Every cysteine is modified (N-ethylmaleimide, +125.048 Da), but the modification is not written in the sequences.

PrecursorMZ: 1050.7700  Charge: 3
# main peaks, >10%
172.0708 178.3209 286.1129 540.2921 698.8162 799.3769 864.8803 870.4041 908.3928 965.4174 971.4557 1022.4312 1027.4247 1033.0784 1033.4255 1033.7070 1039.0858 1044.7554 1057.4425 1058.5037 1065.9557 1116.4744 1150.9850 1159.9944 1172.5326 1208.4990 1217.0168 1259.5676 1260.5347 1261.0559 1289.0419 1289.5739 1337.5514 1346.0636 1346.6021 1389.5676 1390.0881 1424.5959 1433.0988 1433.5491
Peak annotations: [(540.2921, "y4"), (799.3769, "y7 +GSD"), (870.4041, "y8 +A"), (971.4557, "y9 +T"), (1058.5037, "y10 +S"), (1172.5326, "y11 +N"), (1259.5676, "y12 +S"), (698.8162, "y13^2 +H"), (864.8803, "y17^2"), (908.3928, "y18^2 +S"), (965.4174, "y19^2 +N"), (1022.4312, "y20^2 +N"), (1065.9557, "y21^2 +S"), (1116.4744, "y22^2 +T"), (1159.9944, "y23^2 +S"), (1217.0168, "y24^2 +N"), (1260.5347, "y25^2 +S"), (1289.0419, "y26^2 +G"), (1346.0636, "y27^2 +N"), (1389.5676, "y28^2 +S"), (1433.0988, "y29^2 +S"), (172.0708, "b2 +NG"), (286.1129, "b3 +N"), (1057.4425, "y21-17^2"), (1150.9850, "y23-18^2"), (1208.4990, "y24-17^2"), (1337.5514, "y27-17^2"), (1424.5959, "y29-17^2"), (1044.7554, "prec-18^3")]
Best match: NGNSSNGSNSTSNNSGTSSHSNSTAGSDFFAR - near certain
Theoretical neutral mass: 3149.2903 Da
Error: -0.7 ppm
Share of listed intensity explained: 84%
Bonds covered: 22 of 31
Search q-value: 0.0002
Observed mass: 3149.288 Da
Order not shown by the fragments: N1-G2, G16-S19, G26-D28, F29-R32

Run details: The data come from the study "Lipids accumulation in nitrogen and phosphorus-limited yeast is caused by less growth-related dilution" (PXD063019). The study covers Yarrowia lipolytica and Rhodotorula toruloides. Experimental condition: strain: IFO0880; material: cells; method: label-free data-dependent acquisition, Orbitrap Fusion Lumos. Proteolysis: trypsin. The technique used to fragment the peptides was HCD.